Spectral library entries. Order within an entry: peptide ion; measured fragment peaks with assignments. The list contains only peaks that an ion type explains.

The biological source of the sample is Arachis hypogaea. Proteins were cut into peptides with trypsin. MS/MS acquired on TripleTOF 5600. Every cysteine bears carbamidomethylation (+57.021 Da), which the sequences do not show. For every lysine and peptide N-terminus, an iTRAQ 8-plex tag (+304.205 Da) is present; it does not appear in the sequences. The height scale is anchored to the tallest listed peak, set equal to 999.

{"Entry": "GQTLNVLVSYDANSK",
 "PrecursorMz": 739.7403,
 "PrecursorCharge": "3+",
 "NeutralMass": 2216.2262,
 "moz": [136.07, 305.21, 451.32, 490.28, 538.34, 573.33, 591.33, 652.38, 686.40, 704.41, 723.42, 818.46, 838.46, 917.53, 1001.52, 1030.61, 1088.56, 1129.67, 1187.64, 1199.69],
 "y": [206, 107, 285, 157, 261, 101, 201, 285, 71, 196, 261, 999, 269, 870, 99, 571, 129, 111, 111, 101],
 "label": ["imm. Y", "cleaved tag", "y1", "b2", "y2", "b3-H2O", "b3", "y3", "b4-H2O", "b4", "y4", "b5", "y5", "b6", "y6", "b7", "y7", "b8", "y8", "b9-NH3"]}
Est. probability: 0.99